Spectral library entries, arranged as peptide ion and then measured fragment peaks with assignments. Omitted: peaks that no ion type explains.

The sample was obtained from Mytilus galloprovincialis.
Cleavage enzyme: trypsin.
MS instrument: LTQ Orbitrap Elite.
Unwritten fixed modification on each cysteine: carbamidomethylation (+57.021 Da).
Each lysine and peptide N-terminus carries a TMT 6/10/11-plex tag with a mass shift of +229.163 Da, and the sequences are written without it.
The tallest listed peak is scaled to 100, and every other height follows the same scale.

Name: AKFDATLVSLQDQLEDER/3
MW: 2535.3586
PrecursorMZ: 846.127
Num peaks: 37
101.071 4 immonium Q
175.119 29 y1
230.171 27 cleaved tag
244.092 8 QD internal
245.078 4 ED internal
287.135 3 y2-NH3
301.208 6 b1
304.162 63 y2
357.177 4 LQD internal
419.188 8 y3
546.830 5 b6++
548.231 6 y4
652.901 5 b8++
661.318 10 y5
771.364 6 y6-H2O
772.349 12 y6-NH3
789.373 46 y6
904.401 32 y7
920.562 18 b4
991.596 16 b5
1015.434 17 y8-NH3
1032.459 36 y8
1064.649 9 a6
1092.655 16 b6
1145.541 26 y9
1177.729 5 a7
1187.723 4 b7-H2O
1205.717 17 b7
1215.552 6 y10-NH3
1232.575 100 y10
1304.789 7 b8
1313.621 6 y11-H2O
1331.646 46 y11
1373.807 7 b9-H2O
1444.724 17 y12
1616.812 43 y14
1731.837 5 y15
Estimated probability: 0.99

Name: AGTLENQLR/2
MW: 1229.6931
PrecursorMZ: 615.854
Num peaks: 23
101.071 11 immonium Q
102.055 10 immonium E
158.093 14 y1-NH3
175.119 57 y1
230.170 100 cleaved tag
273.214 8 a1
288.204 11 y2
301.209 14 b1
416.262 10 y3
431.284 7 a3
459.277 28 b3
513.281 12 y4-NH3
530.304 19 y4
544.365 11 a4
572.362 41 b4
659.348 8 y5
673.406 20 a5
701.402 56 b5
772.434 18 y6
815.448 41 b6
913.472 12 y8-NH3
930.496 38 y8
943.504 18 b7
Estimated probability: 0.99